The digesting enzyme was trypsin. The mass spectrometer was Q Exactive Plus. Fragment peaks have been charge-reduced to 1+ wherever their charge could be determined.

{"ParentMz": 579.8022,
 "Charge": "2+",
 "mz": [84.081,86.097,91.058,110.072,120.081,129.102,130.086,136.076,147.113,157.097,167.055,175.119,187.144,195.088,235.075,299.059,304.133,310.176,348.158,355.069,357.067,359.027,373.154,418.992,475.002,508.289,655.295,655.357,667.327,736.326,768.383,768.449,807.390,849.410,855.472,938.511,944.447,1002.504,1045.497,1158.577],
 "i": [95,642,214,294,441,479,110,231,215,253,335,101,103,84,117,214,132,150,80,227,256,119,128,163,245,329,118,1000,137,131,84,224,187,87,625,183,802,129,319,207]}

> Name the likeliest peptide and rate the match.
GVM(+15.99)SIFGLYR, probability 0.99

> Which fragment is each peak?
{"imm. L/I": 86.097, "imm. F": 120.081, "a2": 129.102, "imm. Y": 136.076, "b2": 157.097, "y1": 175.119, "internal M(+15.99)S": 235.075, "b3": 304.133, "internal M(+15.99)SI": 348.158, "b4-18": 373.154, "y4": 508.289, "y5": 655.357, "y7": 855.472, "y8-64": 938.511, "y8": 1002.504}

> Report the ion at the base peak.
Peak at m/z 655.357, assigned y5: the last 5 residues (FGLYR), charge 1+.

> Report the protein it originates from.
Type IX secretion system membrane protein PorP/SprF (Fjoh_3951, A5FCV6), residues 42 to 51.